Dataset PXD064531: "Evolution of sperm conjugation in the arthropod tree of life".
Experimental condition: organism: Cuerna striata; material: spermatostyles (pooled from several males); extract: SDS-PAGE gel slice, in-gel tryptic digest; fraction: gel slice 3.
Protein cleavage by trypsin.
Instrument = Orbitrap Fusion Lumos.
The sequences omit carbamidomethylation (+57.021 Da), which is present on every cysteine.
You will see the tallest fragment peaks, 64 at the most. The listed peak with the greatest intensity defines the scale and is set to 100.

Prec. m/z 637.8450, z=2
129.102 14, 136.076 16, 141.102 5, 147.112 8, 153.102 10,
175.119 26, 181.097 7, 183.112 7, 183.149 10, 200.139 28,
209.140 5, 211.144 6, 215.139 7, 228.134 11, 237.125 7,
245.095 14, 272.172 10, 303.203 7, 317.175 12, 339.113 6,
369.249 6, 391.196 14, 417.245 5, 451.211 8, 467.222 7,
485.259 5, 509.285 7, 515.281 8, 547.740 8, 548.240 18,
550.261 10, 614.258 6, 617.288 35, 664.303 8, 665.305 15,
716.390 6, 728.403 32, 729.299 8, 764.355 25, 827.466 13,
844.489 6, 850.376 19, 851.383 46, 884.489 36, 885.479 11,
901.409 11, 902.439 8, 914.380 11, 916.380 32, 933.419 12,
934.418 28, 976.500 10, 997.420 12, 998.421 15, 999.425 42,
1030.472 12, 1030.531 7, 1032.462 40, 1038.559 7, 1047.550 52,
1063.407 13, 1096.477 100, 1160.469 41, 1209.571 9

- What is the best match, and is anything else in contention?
  - NLYGVSIQQPR [99%]

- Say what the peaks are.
  imm Y	136.076
y1+	175.119
a2+	200.139
b2+	228.134
y2+	272.172
b3+	391.196
y9-H2O++	515.281
b6-NH3+	617.288
y6+	728.403
y7+	827.466
y8+	884.489
y9-NH3+	1030.531
y9+	1047.550

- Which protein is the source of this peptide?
  Peptidase S1 domain-containing protein (g.11980, A0A1B6F8I6, Cuerna arida), residues 538 to 548.